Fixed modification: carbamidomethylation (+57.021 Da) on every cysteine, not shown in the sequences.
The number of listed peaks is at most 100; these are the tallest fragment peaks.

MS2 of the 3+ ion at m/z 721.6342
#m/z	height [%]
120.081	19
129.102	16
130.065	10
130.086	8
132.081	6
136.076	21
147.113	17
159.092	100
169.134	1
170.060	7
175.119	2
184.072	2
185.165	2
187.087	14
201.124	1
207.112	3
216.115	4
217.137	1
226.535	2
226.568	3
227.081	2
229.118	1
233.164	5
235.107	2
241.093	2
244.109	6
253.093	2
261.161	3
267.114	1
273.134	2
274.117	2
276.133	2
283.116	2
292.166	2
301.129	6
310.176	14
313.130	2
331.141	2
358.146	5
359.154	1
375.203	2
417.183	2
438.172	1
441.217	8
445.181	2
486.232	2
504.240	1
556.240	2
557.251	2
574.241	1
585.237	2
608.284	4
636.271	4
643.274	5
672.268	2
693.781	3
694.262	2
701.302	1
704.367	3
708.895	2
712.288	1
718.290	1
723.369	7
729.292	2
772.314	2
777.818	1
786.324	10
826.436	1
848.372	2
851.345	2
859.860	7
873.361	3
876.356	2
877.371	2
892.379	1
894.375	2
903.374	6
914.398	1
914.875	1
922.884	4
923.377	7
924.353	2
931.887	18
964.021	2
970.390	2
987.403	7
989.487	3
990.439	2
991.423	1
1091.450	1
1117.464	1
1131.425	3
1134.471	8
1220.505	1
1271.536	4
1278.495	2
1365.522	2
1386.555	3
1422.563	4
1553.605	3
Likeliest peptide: GGWGSFGQDHFNTESDMYK
Confidence: 99%
Calculated mass: 2161.8800 Da; Explained intensity: 70%; Protein match: Alpha-amylase (Ferpe_1956, H9UER2); Residues: 418-436
Peaks accounted for: y1 +K (147.113) | y2 +Y (310.176) | y3 +M (441.217) | y4 +D (556.240) | y5 +S (643.274) | y6 +E (772.314) | y7 +T (873.361) | y8 +N (987.403) | y9 +F (1134.471) | y10 +H (1271.536) | y10^2+ (636.271) | y11 +D (1386.555) | y11^2+ (693.781) | y13^2+ +GQ (786.324) | y14^2+ +F (859.860) | y15^2+ +S (903.374) | y16^2+ +G (931.887) | b3 +GGW (301.129) | b4 +G (358.146) | b5 +S (445.181) | y1-H2O (129.102) | y1-NH3 (130.086) | y2-H2O (292.166) | y5-H2O^2+ (313.130) | y8-NH3 (970.390) | y9-NH3 (1117.464) | y13-NH3^2+ (777.818) | y14-NH3^2+ (851.345) | y15-H2O^2+ (894.375) | y16-H2O^2+ (922.884) | y16-NH3^2+ (923.377) | b3-H2O (283.116) | b6-H2O (574.241) | a3 (273.134) | int. SF-CO (207.112) | int. GW-CO (216.115) | int. SF (235.107) | int. GW (244.109) | int. DH (253.093) | int. WGS (331.141) | int. GQDH (438.172) | immonium F (120.081) | immonium Y (136.076) | immonium W (159.092)

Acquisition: Sample: Fervidobacterium pennivorans DSM 9078. The sample: strain: DSM 9078; genome: CP003260. The sample was digested using trypsin. Instrument used: Orbitrap Exploris 480.